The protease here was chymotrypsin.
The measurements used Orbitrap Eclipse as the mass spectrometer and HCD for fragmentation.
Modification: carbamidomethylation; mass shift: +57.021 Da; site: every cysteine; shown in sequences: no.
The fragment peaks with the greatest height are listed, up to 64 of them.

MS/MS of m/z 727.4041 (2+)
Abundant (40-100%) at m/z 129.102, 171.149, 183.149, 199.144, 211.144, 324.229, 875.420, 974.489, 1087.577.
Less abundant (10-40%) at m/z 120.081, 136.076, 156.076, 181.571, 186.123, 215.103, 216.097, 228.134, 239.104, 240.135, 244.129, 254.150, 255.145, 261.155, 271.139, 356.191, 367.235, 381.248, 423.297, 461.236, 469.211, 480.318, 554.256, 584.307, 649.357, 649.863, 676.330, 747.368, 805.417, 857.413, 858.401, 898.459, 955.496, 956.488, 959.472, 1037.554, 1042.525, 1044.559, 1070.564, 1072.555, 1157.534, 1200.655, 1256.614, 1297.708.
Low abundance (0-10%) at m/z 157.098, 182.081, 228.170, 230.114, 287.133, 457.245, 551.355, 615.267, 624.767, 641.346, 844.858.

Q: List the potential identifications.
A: GVPIIVQASQAEKN [near certain, 99%]

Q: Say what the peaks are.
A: 129.102 a2, 157.098 b2, 183.149 internal-PI-CO, 211.144 internal-PI, 216.097 internal-SQ, 228.134 internal-VQ, 244.129 y2-NH3, 254.150 b3, 261.155 y2, 287.133 internal-QAS, 324.229 internal-PII, 367.235 b4, 423.297 internal-VPII, 461.236 y4, 480.318 b5, 551.355 internal-PIIVQ, 649.357 y12 2+, 649.863 y12 2+ M+1, 676.330 y6, 747.368 y7, 857.413 y8-H2O, 858.401 y8-NH3, 875.420 y8, 956.488 y9-H2O, 974.489 y9, 1087.577 y10, 1200.655 y11, 1297.708 y12